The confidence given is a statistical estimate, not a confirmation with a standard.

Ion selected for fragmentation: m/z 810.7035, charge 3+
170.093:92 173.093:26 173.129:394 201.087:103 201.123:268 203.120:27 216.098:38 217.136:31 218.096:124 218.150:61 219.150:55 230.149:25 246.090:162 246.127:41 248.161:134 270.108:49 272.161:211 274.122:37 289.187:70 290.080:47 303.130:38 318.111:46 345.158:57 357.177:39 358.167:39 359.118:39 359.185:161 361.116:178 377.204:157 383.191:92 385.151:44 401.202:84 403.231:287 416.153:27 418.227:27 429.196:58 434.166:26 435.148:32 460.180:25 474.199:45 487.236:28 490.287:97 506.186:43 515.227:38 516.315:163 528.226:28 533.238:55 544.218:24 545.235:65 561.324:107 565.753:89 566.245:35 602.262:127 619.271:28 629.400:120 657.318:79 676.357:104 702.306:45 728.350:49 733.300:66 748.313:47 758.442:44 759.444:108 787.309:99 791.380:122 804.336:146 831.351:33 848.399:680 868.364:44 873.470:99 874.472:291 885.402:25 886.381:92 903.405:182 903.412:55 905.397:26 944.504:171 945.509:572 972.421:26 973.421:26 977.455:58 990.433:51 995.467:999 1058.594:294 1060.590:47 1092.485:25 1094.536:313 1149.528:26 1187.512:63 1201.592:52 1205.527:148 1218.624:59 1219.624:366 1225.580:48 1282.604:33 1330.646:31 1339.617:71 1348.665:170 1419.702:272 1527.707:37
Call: NMLQDMAVSTGGMVFGDDAIETK, 99%
Modified residues: none
Theoretical neutral mass: 2429.0913 Da
Precursor mass error: -1.1 ppm
Bonds covered: 19 of 22
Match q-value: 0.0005
Protein match: Heat shock protein 60 (NEMVEDRAFT_v1g178049, A7RHS7)
Residues: 321-343
Taxon: Nematostella vectensis
Fragment annotation: 216.098 (int TGG) | 218.096 (a2) | 230.149 (y2-H2O) | 246.090 (b2) | 248.161 (y2) | 272.161 (y5-H2O^2) | 303.130 (int STGG) | 318.111 (int DMA) | 345.158 (int GGMV) | 357.177 (int LQD) | 359.118 (int GDDA) | 377.204 (y3) | 429.196 (int DAIE) | 435.148 (int FGDD) | 487.236 (b4) | 490.287 (y4) | 561.324 (y5) | 602.262 (b5) | 676.357 (y6) | 733.300 (b6) | 787.309 (b7-NH3) | 791.380 (y7) | 804.336 (b7) | 848.399 (y8) | 885.402 (b8-H2O) | 886.381 (b8-NH3) | 903.405 (b8) | 973.421 (b9-NH3) | 977.455 (y9-H2O) | 990.433 (b9) | 995.467 (y9) | 1094.536 (y10) | 1149.528 (y22-H2O^2) | 1187.512 (b12-H2O) | 1205.527 (b12) | 1225.580 (y11) | 1282.604 (y12) | 1339.617 (y13) | 1527.707 (y15)

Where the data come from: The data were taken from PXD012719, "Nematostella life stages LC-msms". The sample derives from Nematostella vectensis. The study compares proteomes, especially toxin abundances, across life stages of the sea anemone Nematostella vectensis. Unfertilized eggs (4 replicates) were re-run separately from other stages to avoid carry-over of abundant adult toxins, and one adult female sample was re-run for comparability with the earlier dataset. Peptides were produced with trypsin as the protease. The experiment used Q Exactive as its mass spectrometer. Peaks come from MaxQuant's processed lists, in which most multiply charged fragments are given as 1+.